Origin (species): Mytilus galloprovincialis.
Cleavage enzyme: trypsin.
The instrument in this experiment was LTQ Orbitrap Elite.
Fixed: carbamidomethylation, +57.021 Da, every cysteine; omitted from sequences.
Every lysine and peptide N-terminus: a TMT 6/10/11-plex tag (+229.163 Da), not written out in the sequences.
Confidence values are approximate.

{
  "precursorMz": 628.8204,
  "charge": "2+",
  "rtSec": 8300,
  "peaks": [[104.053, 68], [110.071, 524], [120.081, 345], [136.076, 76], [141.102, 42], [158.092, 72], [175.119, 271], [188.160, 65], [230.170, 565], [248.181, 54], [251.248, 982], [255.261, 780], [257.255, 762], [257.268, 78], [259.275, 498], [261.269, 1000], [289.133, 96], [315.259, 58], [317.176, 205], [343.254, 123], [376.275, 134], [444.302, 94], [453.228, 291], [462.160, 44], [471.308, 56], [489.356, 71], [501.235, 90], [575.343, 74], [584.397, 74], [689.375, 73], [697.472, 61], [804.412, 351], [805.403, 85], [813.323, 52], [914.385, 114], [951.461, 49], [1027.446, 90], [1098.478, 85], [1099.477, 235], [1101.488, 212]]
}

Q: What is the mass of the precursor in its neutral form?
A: 1255.626 Da, the result of (m/z minus 1.00728) times 2.

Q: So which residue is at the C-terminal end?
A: R = arginine.

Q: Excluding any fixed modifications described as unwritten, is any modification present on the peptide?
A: No, nothing to report.

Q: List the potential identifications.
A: LTMNDFMR [99%]

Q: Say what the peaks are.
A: y1 175.119 | y3 453.228 | y7 914.385 | b1 343.254 | b2 444.302 | b3 575.343 | b5 804.412 | y1-NH3 158.092 | y2-NH3 289.133 | a1 315.259 | immonium M 104.053 | immonium F 120.081 | intact tag 230.170

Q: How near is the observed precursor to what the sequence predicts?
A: The m/z calculates to 628.8201, so the error is +0.5 ppm.

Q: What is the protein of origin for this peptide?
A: dolichyl-diphosphooligosaccharide--protein glycotransferase (MGAL_10B040928, A0A8B6GD52), residues 905 to 912.

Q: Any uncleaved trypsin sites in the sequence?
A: Missed sites: 0.